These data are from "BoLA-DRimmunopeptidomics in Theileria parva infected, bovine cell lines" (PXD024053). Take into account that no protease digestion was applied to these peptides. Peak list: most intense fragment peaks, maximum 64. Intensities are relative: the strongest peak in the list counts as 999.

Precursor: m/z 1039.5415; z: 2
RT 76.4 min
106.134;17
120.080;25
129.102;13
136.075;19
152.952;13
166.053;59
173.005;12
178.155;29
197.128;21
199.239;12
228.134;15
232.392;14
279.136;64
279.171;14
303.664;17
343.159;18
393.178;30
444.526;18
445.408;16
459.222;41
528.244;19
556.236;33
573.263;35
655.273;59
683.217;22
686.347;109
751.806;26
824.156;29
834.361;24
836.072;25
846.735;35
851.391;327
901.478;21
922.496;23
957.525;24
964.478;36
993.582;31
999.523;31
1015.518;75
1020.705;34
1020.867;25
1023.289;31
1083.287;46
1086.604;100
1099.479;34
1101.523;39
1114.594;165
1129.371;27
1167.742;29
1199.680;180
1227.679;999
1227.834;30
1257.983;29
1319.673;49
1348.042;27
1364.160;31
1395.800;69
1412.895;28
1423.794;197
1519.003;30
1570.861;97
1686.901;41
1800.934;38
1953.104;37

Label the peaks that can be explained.
F immonium at 120.080; Y immonium at 136.075; y1 at 166.053; PV internal at 197.128; NL internal at 228.134; y2 at 279.136; DNL internal at 343.159; y3 at 393.178; PVFD internal at 459.222; PVFDN internal at 573.263; y5 at 655.273; PVFDNL internal at 686.347; y7-NH3 at 834.361; y7 at 851.391; b8 at 901.478; y16++ at 922.496; y8 at 964.478; b9 at 1015.518; a10 at 1086.604; b10 at 1114.594; a11 at 1199.680; b11 at 1227.679; a13 at 1395.800; b13 at 1423.794; b14 at 1570.861

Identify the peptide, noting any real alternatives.
  AYPRISVNNVLPVFDNLM(+15.99) (confidence 99%)

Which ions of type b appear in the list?
b8, b9, b10, b11, b13 and b14.

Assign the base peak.
The peak at m/z 1227.679 is b11: the first 11 residues (AYPRISVNNVL), charge 1+.